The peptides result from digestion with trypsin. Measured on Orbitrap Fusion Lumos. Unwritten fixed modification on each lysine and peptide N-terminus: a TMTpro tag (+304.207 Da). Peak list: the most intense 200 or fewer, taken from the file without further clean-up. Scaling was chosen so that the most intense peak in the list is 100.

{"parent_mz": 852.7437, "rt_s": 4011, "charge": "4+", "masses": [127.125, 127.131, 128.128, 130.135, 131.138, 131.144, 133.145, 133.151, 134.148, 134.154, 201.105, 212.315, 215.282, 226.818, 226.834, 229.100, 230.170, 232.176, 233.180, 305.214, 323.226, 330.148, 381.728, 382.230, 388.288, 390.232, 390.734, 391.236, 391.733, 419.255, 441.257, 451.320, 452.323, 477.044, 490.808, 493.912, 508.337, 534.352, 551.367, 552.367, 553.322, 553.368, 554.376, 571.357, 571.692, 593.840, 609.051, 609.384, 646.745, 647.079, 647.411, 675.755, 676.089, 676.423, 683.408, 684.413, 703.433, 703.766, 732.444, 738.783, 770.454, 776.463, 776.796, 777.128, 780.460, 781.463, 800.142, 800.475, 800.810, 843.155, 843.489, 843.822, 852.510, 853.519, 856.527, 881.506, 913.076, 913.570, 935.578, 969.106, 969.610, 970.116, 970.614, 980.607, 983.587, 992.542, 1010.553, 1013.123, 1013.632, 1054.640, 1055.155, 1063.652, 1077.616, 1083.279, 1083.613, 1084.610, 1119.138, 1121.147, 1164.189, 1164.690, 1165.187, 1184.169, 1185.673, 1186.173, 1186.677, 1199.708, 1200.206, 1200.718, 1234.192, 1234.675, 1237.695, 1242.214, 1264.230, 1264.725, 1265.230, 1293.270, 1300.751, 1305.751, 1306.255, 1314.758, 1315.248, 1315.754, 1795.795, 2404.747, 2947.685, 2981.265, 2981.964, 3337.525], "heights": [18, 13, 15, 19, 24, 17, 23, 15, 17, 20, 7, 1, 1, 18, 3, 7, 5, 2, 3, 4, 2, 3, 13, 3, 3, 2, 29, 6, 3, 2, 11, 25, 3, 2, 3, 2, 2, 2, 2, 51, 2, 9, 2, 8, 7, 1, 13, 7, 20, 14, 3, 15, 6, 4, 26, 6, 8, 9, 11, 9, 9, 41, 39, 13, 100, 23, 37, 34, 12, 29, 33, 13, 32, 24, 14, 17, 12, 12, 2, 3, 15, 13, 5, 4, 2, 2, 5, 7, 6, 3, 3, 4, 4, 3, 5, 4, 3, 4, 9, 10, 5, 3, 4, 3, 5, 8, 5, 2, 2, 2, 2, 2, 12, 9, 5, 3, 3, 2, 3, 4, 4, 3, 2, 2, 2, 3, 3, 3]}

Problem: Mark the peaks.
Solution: y1 451.32, y2 552.37, y3 683.41, y4 780.46, y4²⁺ 390.73, y5 881.51, y5²⁺ 441.26, y6 1010.55, b1 419.26, b3 980.61, b3²⁺ 490.81, b7²⁺ 856.53, b7³⁺ 571.36, b8²⁺ 913.08, b8³⁺ 609.05, b9²⁺ 969.61, b9³⁺ 646.75, b10²⁺ 1013.12, b10³⁺ 675.76, b11²⁺ 1063.65, b13²⁺ 1164.19, b13³⁺ 776.46, b14²⁺ 1199.71, b14³⁺ 800.14, b15²⁺ 1264.23, b15³⁺ 843.16, b16²⁺ 1314.76, y2-H2O 534.35, y4-H2O²⁺ 381.73, y6-H2O 992.54, b11-H2O²⁺ 1054.64, b16-H2O²⁺ 1305.75, internal PM-CO 201.11, internal PM 229.10, internal TPM 330.15, cleaved tag 305.21, reporter ion 127.13, reporter ion 127.13, reporter ion 128.13, reporter ion 130.14, reporter ion 131.14, reporter ion 131.14, reporter ion 133.15, reporter ion 133.15, reporter ion 134.15, reporter ion 134.15, y4-H2O²⁺ iso1 382.23, y4²⁺ iso1 391.24, y1 iso1 452.32, y2 iso1 553.37, y2 iso2 554.38, b7³⁺ iso1 571.69, b8³⁺ iso1 609.38, b9³⁺ iso1 647.08, b9³⁺ iso2 647.41, b10³⁺ iso1 676.09, b10³⁺ iso2 676.42, y3 iso1 684.41, b13³⁺ iso1 776.80, b13³⁺ iso2 777.13, y4 iso1 781.46, b14³⁺ iso1 800.48, b14³⁺ iso2 800.81, b15³⁺ iso1 843.49, b15³⁺ iso2 843.82, b8²⁺ iso1 913.57, b9²⁺ iso1 970.12, b9²⁺ iso2 970.61, b10²⁺ iso1 1013.63, b13²⁺ iso1 1164.69, b13²⁺ iso2 1165.19, b14²⁺ iso1 1200.21, b15²⁺ iso1 1264.73, b15²⁺ iso2 1265.23, b16-H2O²⁺ iso1 1306.26, b16²⁺ iso1 1315.25, b16²⁺ iso2 1315.75

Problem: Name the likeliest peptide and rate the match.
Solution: NKEGKLEILSTSNAETPMTK [0.99]